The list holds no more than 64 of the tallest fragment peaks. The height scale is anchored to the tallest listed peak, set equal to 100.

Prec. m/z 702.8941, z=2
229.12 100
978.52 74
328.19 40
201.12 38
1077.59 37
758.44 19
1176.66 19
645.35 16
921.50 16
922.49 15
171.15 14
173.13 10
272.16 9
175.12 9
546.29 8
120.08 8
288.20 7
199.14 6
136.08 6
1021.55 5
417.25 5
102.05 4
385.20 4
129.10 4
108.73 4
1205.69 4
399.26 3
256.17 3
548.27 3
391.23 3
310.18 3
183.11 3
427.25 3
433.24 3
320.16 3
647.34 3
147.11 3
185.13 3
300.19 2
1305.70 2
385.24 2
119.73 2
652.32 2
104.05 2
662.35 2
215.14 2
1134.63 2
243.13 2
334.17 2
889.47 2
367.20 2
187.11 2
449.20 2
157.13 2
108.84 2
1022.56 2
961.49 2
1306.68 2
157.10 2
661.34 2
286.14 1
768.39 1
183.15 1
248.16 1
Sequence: VEVVGYLVEELR [fairly confident, 90%]
Mods: none; Molecular formula: C64H105N15O20; Calculated monoisotopic mass: 1403.7660 Da; Matched intensity: 80%; Bond coverage: 11 of 11; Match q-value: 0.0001; Species: Marchantia polymorpha; Neutral mass: 1403.774 Da
Fragment matches: 102.05: imm(E) | 129.10: int(VG-CO) | 136.08: imm(Y) | 157.10: int(VG) | 171.15: int(VV-CO) | 175.12: y1 | 199.14: int(VV) | 201.12: a2 | 215.14: int(EL-CO) | 229.12: b2 | 243.13: int(EL) | 256.17: int(VVG) | 288.20: y2 | 300.19: a3 | 310.18: b3-H2O | 320.16: int(VGY) | 328.19: b3 | 334.17: int(GYL) | 417.25: y3 | 427.25: b4 | 433.24: int(VGYL) | 546.29: y4 | 645.35: y5 | 647.34: b6 | 758.44: y6 | 921.50: y7 | 961.49: y8-NH3 | 978.52: y8 | 1077.59: y9 | 1176.66: y10 | 1305.70: y11

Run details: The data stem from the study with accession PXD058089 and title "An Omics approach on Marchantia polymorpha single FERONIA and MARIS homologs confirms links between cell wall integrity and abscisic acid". The sample analysed here came from Marchantia polymorpha. Protein digestion was performed with trypsin. MS instrument: Q Exactive Plus | fragmentation: HCD.